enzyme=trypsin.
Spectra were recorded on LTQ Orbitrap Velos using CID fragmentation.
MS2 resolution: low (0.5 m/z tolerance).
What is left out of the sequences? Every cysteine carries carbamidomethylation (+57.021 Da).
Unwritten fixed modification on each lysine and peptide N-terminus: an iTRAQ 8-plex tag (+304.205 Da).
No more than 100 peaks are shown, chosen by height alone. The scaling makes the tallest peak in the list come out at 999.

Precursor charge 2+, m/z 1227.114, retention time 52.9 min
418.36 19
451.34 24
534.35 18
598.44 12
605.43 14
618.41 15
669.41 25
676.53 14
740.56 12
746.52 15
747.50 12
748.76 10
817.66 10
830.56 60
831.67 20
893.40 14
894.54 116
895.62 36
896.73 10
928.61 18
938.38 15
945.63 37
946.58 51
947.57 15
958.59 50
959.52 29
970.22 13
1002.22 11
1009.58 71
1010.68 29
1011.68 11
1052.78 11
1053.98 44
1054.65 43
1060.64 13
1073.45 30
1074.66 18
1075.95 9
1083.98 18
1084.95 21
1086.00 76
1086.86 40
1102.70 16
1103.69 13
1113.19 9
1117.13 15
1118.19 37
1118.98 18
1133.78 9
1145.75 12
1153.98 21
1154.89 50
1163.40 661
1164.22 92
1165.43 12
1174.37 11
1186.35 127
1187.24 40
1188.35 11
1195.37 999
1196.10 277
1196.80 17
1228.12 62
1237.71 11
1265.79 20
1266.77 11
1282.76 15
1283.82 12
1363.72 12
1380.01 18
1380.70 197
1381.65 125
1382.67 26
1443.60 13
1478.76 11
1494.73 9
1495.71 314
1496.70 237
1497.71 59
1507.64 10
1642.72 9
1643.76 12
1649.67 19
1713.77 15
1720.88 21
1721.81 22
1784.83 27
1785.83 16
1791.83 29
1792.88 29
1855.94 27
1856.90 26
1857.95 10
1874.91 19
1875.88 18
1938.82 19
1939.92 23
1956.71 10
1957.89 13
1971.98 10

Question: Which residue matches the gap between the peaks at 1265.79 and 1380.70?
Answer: The difference is 114.91, which corresponds to aspartate (D), residue mass 115.03.

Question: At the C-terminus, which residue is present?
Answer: K, lysine.

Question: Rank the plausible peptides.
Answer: LAEQAERYDDM[+15.9949]AAAM[+15.9949]K 90%; LAEQAERYDDMASAM[+15.9949]K 5%
More than one sequence is compatible with the scan.

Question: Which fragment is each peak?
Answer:
1495.71  b10
1496.70  b10 13C
1380.70  b9
1381.65  b9 13C
1009.58  y15-H2O(2+)
946.58  b6
958.59  y6
1073.45  y7
959.52  y6 13C
1784.83  b13
1855.94  b14
1856.90  b14 13C
669.41  y3
451.34  y1
1265.79  b8
1785.83  b13 13C
947.57  b6 13C
1266.77  b8 13C

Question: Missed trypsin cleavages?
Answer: 1 left uncut: after R7.

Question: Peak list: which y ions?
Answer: y1, y3, y6 and y7.

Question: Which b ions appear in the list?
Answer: b6, b8, b9, b10, b13 and b14.